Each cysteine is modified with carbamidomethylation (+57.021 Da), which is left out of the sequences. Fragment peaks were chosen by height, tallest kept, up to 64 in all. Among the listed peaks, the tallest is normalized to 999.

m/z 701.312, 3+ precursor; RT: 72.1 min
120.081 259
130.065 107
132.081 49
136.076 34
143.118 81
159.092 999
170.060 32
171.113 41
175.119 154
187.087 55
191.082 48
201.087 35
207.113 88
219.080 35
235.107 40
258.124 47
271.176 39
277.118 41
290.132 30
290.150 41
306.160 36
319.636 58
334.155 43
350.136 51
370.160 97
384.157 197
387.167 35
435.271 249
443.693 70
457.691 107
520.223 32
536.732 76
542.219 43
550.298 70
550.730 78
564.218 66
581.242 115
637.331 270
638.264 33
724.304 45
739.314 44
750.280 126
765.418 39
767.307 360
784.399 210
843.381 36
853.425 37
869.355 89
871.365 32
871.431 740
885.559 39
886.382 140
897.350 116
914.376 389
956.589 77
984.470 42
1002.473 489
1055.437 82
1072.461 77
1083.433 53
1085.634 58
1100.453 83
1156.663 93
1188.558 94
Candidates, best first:
* [+43.0058]-RHEDGEFWMSFSDFLR (99%)
Mods: carbamylation on the N-terminus | Matched intensity: 81% | Backbone bonds with an ion: 11 of 15 | Source protein: Calpain-2 catalytic subunit (CAPN2, P17655) | Protein positions: 318-333 | Species: Homo sapiens | Neutral mass: 2100.914 Da
Interpreted peaks:
120.081 259 F immonium
130.065 107 ?
132.081 49 ?
136.076 34 ?
143.118 81 ?
159.092 999 W immonium
170.060 32 ?
171.113 41 ?
175.119 154 y1
187.087 55 ?
191.082 48 ?
201.087 35 ?
207.113 88 int(SF-CO)
219.080 35 int(MS)
235.107 40 int(SF)
258.124 47 ?
271.176 39 y2-NH3
277.118 41 int(EF)
290.132 30 ?
290.150 41 ?
306.160 36 int(FW-CO)
319.636 58 b5 2+
334.155 43 int(FW)
350.136 51 int(FSD)
370.160 97 ?
384.157 197 b6 2+
387.167 35 ?
435.271 249 y3
443.693 70 ?
457.691 107 b7 2+
520.223 32 int(GEFW)
536.732 76 ?
542.219 43 b8-NH3 2+
550.298 70 y4
550.730 78 b8 2+
564.218 66 b4-NH3
581.242 115 b4
637.331 270 y5
638.264 33 b5
724.304 45 ?
739.314 44 a6
750.280 126 b6-NH3
765.418 39 ?
767.307 360 b6
784.399 210 y6
843.381 36 ?
853.425 37 y7-H2O
869.355 89 ?
871.365 32 ?
871.431 740 y7
885.559 39 ?
886.382 140 a7
897.350 116 b7-NH3
914.376 389 b7
956.589 77 ?
984.470 42 y8-H2O
1002.473 489 y8
1055.437 82 ?
1072.461 77 a8
1083.433 53 b8-NH3
1085.634 58 ?
1100.453 83 b8
1156.663 93 ?
1188.558 94 y9

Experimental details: The origin of the sample is Homo sapiens. Sample details: clinical group: histologically normal; time: adult; material: monocytes; extract: basic reversed-phase peptide fractionation; method: basic reversed-phase fractionation, LTQ Orbitrap Elite; fraction: 02. Proteins were proteolysed with trypsin. Fragmentation was done with HCD.